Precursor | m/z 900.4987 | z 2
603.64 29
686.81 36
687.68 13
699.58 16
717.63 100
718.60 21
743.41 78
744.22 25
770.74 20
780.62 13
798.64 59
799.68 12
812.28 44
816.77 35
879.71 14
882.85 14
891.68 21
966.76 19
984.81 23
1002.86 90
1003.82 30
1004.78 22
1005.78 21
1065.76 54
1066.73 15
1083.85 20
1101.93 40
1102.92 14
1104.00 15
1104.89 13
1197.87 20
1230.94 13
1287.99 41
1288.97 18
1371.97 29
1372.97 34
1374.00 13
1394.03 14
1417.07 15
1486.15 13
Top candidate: AGIAAEGEVVSVNPVFLK (secure, 99%)
Modified residues: none | Molecular formula: C82H134N20O25 | Precursor error: -0.0 ppm | Cleavages seen: 9 of 17 | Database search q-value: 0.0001
Peak identities:
- y5, 603.64
- b8, 699.58
- y6, 717.63
- y6+i, 718.60
- b9-18, 780.62
- b9, 798.64
- y7, 816.77
- b10-18, 879.71
- prec-18(2+), 891.68
- b11-18, 966.76
- b11 or y9-18, 984.81
- y9, 1002.86
- y9+i, 1003.82
- b12-18, 1065.76
- b12-18+i, 1066.73
- b12, 1083.85
- y10, 1101.93
- y10+i, 1102.92
- b13, 1197.87
- y11, 1230.94
- y12, 1287.99
- y12+i, 1288.97
- b15, 1394.03
- y13, 1417.07

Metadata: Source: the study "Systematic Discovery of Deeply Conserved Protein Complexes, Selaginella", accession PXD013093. The analysed material came from Selaginella moellendorffii. Experimental condition: run type: fraction series; material: green tissue; extract: native protein extract, size exclusion chromatography; fraction: SEC fraction 20. The enzyme used for digestion was trypsin. Recorded on Orbitrap Fusion Lumos. The fragment scans are low resolution (about ±0.5 m/z).